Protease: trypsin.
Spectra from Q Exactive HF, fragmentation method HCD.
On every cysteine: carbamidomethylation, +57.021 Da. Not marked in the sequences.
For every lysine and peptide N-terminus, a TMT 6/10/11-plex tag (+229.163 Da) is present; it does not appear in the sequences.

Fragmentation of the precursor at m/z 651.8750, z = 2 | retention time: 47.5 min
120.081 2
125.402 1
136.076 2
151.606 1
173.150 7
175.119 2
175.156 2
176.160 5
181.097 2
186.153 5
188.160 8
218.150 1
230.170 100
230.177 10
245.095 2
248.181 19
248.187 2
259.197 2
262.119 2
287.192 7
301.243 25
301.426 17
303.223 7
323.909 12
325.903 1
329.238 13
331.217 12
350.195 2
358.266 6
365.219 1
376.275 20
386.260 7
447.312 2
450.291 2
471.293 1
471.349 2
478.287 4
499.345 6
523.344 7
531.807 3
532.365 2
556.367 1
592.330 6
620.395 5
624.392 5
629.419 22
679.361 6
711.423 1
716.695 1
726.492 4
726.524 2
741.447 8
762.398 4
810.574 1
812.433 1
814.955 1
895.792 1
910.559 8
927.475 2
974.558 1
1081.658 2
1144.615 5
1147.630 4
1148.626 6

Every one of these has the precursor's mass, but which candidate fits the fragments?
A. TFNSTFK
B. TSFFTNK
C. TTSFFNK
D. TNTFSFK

Answer: A
Compare the matched b and y ions: 9 for A, 3 for B, 3 for C and 4 for D.

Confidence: very high, 99%
Ions assigned: 376.275 = y(1), 523.344 = y(2), 624.392 = y(3), 711.423 = y(4), 331.217 = b(1), 478.287 = b(2), 592.330 = b(3), 679.361 = b(4), 927.475 = b(6), 358.266 = y(1)-18, 762.398 = b(5)-18, 303.223 = a(1), 450.291 = a(2), 120.081 = imm F, 230.170 = cleaved tag